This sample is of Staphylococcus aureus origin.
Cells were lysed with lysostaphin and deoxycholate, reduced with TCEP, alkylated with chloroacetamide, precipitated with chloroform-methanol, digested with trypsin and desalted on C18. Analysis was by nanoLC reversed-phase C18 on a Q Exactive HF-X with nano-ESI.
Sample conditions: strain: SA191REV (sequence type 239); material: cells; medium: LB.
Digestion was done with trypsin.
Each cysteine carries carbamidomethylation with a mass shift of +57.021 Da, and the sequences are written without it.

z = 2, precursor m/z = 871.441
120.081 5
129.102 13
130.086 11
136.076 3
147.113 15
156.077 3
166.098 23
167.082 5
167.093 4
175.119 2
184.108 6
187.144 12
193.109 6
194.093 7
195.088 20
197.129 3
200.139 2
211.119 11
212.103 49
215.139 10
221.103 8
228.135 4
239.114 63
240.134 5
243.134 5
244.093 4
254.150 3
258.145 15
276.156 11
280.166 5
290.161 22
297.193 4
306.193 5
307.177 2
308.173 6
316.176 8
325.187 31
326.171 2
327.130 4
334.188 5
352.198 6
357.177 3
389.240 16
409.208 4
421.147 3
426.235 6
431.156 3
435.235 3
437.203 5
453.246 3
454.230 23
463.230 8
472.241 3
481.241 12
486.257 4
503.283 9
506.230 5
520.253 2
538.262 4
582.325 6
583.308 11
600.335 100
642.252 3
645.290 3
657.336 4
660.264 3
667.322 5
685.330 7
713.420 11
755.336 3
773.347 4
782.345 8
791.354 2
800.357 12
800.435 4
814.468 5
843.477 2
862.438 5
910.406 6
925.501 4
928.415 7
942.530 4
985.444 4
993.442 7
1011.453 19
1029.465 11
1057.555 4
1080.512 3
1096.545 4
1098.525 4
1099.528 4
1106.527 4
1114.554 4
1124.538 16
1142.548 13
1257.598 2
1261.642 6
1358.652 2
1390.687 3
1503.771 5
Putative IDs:
* HTLEGFDQTLPNLEK | 99%
Mods: none | Theoretical neutral mass: 1740.8683 Da | Matched intensity: 75%
Assignments:
120.081 immonium F
129.102 y1-H2O+
130.086 y1-NH3+
147.113 y1+
184.108 int. PN-CO
187.144 int. TL-CO
197.129 int. TL-H2O
200.139 int. NL-CO
211.119 a2+
212.103 int. PN
215.139 int. TL
221.103 b2-H2O+
228.135 int. NL
239.114 b2+
243.134 int. LE
244.093 int. DQ
258.145 y2-H2O+
276.156 y2+
325.187 int. LPN
334.188 b3-H2O+
352.198 b3+
357.177 int. NLE
389.240 y3+
426.235 int. TLPN
453.246 a4+
454.230 int. PNLE
463.230 b4-H2O+
481.241 b4+
486.257 y4-NH3+
503.283 y4+
506.230 b9-H2O++
520.253 b5-H2O+
538.262 b5+
582.325 y5-H2O+
583.308 y5-NH3+
600.335 y5+
657.336 a6+
667.322 b6-H2O+
685.330 b6+
713.420 y6+
782.345 b7-H2O+
800.357 b7+
814.468 y7+
862.438 precursor-H2O++
910.406 b8-H2O+
925.501 y8-NH3+
928.415 b8+
942.530 y8+
1011.453 b9-H2O+
1029.465 b9+
1057.555 y9+
1114.554 a10+
1124.538 b10-H2O+
1142.548 b10+
1261.642 y11+
1390.687 y12+
1503.771 y13+